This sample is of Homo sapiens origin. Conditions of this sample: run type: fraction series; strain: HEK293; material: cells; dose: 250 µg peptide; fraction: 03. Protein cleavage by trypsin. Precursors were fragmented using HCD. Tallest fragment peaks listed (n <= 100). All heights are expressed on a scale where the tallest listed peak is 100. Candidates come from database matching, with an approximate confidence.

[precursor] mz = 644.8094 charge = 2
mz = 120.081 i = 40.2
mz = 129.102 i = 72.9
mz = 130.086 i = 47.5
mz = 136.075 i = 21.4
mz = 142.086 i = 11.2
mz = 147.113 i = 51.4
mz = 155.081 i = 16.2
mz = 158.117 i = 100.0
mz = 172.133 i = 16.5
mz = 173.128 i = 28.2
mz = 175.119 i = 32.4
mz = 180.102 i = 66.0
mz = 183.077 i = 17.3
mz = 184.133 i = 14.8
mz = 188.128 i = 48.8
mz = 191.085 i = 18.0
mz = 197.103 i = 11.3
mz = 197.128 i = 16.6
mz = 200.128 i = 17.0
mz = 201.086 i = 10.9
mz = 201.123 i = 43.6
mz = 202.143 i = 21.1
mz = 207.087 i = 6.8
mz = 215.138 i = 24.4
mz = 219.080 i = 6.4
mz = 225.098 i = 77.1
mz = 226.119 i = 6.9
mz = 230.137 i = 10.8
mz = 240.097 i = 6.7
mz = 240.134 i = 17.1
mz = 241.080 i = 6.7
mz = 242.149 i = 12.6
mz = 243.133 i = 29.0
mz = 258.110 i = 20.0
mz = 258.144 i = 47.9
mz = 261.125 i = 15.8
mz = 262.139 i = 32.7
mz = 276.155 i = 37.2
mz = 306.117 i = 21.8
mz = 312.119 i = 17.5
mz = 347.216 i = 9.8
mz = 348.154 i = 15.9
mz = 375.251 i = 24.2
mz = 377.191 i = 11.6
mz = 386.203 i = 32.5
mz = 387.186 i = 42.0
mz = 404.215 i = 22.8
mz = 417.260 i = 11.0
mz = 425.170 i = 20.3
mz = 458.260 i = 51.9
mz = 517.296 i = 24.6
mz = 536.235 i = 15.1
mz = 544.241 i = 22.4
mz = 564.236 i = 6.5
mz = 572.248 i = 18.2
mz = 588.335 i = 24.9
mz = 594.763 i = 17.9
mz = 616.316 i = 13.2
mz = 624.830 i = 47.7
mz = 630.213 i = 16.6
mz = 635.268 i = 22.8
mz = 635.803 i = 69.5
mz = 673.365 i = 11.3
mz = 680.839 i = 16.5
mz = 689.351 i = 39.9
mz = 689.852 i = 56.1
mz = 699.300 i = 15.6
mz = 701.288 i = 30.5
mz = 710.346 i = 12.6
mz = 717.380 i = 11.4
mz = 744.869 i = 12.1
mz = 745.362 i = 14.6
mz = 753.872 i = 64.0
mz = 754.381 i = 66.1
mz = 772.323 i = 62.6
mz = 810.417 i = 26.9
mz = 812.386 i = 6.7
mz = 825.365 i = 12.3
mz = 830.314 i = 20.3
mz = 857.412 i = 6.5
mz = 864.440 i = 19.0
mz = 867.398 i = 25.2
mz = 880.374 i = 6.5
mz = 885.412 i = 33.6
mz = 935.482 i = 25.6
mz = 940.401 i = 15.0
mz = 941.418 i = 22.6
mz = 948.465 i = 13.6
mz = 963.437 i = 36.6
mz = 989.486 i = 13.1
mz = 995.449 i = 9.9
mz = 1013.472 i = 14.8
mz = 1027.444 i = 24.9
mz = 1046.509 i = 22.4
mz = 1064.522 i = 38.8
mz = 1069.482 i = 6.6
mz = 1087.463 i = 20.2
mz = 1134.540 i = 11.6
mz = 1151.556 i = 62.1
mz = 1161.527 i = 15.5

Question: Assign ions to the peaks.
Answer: {"147.113": "y1", "276.155": "y2", "404.215": "y3", "517.296": "y4", "588.335": "y5", "717.380": "y6", "864.440": "y7", "935.482": "y8", "1064.522": "y9", "1151.556": "y10", "225.098": "b2", "425.170": "b4", "572.248": "b5", "701.288": "b6", "772.323": "b7", "885.412": "b8", "1013.472": "b9", "129.102": "y1-H2O", "130.086": "y1-NH3", "258.144": "y2-H2O", "386.203": "y3-H2O", "387.186": "y3-NH3", "1046.509": "y9-H2O", "1134.540": "y10-NH3", "207.087": "b2-H2O", "867.398": "b8-H2O", "995.449": "b9-H2O", "197.103": "a2", "857.412": "a8", "635.803": "parent-H2O++", "348.154": "EAF internal", "120.081": "immonium F"}

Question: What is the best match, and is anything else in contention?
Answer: HSEAFEALQQ(deam)K [0.99]

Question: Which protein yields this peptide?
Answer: Cytoskeleton-associated protein 4 (CKAP4, Q07065), residues 395 to 405.

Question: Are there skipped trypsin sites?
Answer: Zero.

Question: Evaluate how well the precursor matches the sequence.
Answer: By calculation the m/z is 644.8120, which means an error of -4.1 ppm.

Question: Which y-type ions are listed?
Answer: y1, y2, y3, y4, y5, y6, y7, y8, y9 and y10.